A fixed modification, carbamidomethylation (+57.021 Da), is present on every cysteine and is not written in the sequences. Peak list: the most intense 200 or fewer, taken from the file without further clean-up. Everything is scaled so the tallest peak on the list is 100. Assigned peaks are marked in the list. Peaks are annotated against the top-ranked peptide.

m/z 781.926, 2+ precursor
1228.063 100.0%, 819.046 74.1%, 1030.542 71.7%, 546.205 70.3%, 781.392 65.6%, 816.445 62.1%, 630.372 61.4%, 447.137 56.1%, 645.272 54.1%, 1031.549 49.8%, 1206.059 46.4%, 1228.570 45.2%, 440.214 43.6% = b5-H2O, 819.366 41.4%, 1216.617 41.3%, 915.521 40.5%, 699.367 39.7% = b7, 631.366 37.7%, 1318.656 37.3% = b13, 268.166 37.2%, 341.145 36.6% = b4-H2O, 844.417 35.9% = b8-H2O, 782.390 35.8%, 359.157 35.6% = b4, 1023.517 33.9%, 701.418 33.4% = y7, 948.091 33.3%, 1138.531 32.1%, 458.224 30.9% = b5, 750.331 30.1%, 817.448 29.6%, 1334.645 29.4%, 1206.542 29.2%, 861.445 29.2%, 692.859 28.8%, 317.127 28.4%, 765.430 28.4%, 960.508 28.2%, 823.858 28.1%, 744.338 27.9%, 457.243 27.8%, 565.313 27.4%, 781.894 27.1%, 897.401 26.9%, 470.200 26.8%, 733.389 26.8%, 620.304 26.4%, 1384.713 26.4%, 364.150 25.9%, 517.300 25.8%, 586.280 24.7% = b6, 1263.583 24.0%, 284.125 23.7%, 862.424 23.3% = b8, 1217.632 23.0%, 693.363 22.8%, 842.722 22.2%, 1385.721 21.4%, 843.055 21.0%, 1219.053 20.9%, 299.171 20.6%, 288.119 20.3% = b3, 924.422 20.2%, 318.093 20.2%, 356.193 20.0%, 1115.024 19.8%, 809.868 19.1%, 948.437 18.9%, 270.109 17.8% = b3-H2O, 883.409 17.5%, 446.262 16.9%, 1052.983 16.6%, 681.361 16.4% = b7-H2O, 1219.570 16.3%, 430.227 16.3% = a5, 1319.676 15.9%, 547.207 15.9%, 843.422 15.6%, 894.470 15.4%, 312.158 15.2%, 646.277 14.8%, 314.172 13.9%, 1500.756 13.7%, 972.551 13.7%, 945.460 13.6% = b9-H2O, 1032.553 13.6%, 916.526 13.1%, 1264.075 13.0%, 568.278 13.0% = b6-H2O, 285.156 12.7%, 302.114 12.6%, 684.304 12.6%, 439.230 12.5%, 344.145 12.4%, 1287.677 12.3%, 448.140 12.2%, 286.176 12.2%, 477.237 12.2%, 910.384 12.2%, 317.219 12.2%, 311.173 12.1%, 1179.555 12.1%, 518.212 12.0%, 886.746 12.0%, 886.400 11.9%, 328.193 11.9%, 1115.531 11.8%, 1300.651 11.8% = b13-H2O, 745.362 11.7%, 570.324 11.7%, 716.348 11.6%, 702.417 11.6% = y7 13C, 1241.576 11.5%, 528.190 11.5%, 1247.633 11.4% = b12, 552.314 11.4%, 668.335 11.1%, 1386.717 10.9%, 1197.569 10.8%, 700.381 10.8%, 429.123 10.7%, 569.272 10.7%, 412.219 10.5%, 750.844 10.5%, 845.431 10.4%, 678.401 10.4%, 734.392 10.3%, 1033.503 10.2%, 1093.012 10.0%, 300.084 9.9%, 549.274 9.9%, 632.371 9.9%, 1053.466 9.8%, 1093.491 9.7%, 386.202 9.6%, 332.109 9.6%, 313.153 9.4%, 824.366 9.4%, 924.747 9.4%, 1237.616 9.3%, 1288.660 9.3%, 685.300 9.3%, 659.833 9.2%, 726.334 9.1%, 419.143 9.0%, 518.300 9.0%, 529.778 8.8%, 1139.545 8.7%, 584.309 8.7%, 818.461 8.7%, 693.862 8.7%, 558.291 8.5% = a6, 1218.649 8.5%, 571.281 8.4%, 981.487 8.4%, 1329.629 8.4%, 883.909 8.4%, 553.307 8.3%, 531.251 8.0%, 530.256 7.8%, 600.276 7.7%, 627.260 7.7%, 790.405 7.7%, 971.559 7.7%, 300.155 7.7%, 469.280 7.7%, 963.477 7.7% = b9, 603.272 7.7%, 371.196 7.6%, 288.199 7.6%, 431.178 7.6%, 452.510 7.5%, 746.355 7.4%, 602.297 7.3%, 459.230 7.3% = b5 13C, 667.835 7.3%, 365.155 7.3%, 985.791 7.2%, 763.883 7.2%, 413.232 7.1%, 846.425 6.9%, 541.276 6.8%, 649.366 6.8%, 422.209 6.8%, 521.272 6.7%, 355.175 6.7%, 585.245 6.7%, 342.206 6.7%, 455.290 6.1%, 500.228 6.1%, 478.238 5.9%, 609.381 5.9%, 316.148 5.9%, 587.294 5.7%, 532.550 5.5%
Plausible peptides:
1. ESAAVQIYTLGNALL 99%
Elemental formula: C70H115N17O23
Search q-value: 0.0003
Measured neutral mass: 1561.837 Da
Specificity: one end was not made by the enzyme
Residues the ladder does not order: E1-A3, L10-N12

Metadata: organism=Myxococcus xanthus DK 1622. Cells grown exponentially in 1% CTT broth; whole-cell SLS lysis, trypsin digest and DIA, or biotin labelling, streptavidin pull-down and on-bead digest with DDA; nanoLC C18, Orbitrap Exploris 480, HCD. Sample details: strain: DK1622 background; material: cells. Digestion was done with trypsin. Precursors were fragmented using HCD; instrument: Orbitrap Exploris 480.